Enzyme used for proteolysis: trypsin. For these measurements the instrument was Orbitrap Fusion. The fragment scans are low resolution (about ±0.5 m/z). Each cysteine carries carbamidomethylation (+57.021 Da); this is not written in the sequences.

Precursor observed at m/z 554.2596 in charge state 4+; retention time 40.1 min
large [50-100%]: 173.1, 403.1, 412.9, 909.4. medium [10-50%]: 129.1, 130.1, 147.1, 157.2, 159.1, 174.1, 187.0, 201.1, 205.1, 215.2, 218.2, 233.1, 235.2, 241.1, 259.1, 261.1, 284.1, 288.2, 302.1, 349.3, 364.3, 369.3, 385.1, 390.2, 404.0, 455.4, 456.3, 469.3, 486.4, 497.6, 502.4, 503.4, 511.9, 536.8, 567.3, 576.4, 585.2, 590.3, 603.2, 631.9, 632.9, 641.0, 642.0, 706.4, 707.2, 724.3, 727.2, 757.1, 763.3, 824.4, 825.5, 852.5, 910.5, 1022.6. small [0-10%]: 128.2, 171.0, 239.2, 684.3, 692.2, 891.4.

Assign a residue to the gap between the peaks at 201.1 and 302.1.
Peak-to-peak difference 101.0; matches threonine (T), residue mass 101.0.

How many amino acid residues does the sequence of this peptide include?
Peptide length = 21 residues.

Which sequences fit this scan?
TVTGEDVTMEELGGAHTHMAK (confident)

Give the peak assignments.
y1 +K	147.1
y2 +A	218.2
y3 +M	349.3
y4 +H	486.4
y6 +HT	724.3
y8 +GA	852.5
y9 +G	909.4
y9++	455.4
y10 +L	1022.6
y10++	511.9
y12++ +EE	641.0
y14++ +TM	757.1
b2 +TV	201.1
b3 +T	302.1
b6 +GED	603.2
y1-H2O	129.1
y12-H2O++	631.9
b3-H2O	284.1
b4-H2O++	171.0
b6-H2O	585.2
a2	173.1
y11++ or y16+++	576.4
y13++ or y6-H2O	706.4
y9 M+1	910.5

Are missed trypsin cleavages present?
The peptide contains none.

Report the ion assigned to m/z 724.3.
Identity of m/z 724.3: y6 - the last 6 residues (HTHMAK), charge 1+.

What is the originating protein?
Propionyl-CoA carboxylase beta chain (MSMEG_1813, A0QTE7), residues 217 to 237.

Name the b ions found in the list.
b2, b3 and b6.